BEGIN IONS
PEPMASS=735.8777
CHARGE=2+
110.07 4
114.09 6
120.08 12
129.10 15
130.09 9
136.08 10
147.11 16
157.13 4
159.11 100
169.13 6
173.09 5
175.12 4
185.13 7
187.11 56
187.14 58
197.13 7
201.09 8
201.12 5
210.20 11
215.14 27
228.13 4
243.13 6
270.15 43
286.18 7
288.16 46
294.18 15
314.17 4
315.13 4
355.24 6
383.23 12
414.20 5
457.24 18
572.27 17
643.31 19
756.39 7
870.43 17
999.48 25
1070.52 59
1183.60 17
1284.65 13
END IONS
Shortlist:
1. SVTLAENLADYFK (99%)
Mods: none | Calculated mass: 1469.7402 Da | Matched intensity: 94% | Backbone bonds with an ion: 11 of 12 | Protein match: Nucleotide-binding protein YvcJ (yvcJ, O06973) | Position in protein: 265-277 | Measured neutral mass: 1469.741 Da
Peaks accounted for:
147.11,y1
294.18,y2
457.24,y3
572.27,y4
643.31,y5
756.39,y6
870.43,y7
999.48,y8
1070.52,y9
1183.60,y10
1284.65,y11
187.11,b2
288.16,b3
129.10,y1-H2O
130.09,y1-NH3
270.15,b3-H2O
383.23,b4-H2O
159.11,a2
157.13,int(LA-CO)
173.09,int(AE-CO)
185.13,int(LA)
187.14,int(TL-CO)
197.13,int(TL-H2O)
201.09,int(AE)
201.12,int(VT)
215.14,int(TL)
228.13,int(NL)
286.18,int(TLA)
314.17,int(LAE)
315.13,int(AEN)
414.20,int(NLAD)
120.08,imm F
136.08,imm Y

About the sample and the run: The sample originates from Bacillus subtilis subsp. subtilis str. 168. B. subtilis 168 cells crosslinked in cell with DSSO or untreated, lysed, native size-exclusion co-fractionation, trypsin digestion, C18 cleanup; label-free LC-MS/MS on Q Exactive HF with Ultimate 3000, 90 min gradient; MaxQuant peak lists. Conditions of this sample: strain: 168. The protease here was trypsin.